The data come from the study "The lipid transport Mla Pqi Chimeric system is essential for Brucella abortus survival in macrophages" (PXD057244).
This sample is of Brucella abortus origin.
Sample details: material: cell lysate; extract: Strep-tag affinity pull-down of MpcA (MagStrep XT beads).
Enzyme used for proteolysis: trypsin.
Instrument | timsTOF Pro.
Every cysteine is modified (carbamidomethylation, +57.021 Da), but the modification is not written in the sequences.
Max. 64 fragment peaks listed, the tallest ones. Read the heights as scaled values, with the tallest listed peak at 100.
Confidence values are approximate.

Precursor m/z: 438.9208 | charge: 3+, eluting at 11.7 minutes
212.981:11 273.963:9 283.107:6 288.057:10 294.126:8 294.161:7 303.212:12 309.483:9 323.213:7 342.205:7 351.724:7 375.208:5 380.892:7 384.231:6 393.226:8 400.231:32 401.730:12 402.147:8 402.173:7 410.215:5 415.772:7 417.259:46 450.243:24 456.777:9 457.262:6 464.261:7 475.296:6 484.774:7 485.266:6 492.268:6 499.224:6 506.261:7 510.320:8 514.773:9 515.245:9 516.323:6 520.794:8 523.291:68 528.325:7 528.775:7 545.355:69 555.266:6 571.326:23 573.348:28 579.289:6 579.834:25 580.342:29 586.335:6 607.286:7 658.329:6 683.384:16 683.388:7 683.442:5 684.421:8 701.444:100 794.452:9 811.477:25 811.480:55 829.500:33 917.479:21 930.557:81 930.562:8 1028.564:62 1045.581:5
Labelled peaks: 303.212: y2, 400.231: y3-NH3, 417.259: y3, 456.777: y8-H2O++, 457.262: y8-NH3++, 514.773: y9-NH3++, 523.291: y9++, 528.325: y4-NH3, 545.355: y4, 571.326: y10-NH3++, 579.834: y10++, 684.421: y6-NH3, 701.444: y6, 829.500: y7, 930.557: y8, 1028.564: y9-NH3, 1045.581: y9
Proposed peptide: GVLDTQGVKNRK
Est. probability: 99%
PTMs: none
Molecular formula: C55H99N19O18
Mass error: -0.7 ppm
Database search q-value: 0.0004
Order not shown by the fragments: G1-V2, G7-V8, R11-K12